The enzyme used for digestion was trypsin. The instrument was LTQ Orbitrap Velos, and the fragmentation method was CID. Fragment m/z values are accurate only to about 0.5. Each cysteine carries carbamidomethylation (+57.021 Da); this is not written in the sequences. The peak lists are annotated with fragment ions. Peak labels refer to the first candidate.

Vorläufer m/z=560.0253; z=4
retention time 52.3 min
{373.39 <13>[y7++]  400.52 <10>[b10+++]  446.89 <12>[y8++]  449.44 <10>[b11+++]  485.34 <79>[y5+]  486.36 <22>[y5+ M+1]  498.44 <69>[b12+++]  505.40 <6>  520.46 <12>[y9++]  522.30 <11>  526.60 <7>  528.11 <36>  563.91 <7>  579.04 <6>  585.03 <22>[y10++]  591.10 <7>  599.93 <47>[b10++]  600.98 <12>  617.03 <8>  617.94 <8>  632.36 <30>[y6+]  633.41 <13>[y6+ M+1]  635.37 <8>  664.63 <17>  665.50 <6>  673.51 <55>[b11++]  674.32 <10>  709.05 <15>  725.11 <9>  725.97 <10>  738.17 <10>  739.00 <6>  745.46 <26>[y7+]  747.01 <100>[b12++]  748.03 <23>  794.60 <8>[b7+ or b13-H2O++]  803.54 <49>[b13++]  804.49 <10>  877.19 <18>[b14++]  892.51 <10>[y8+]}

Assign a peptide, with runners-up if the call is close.
HADNKIDFQEFM[Oxidation]IM[Oxidation]PIGAK
ID confidence: 99%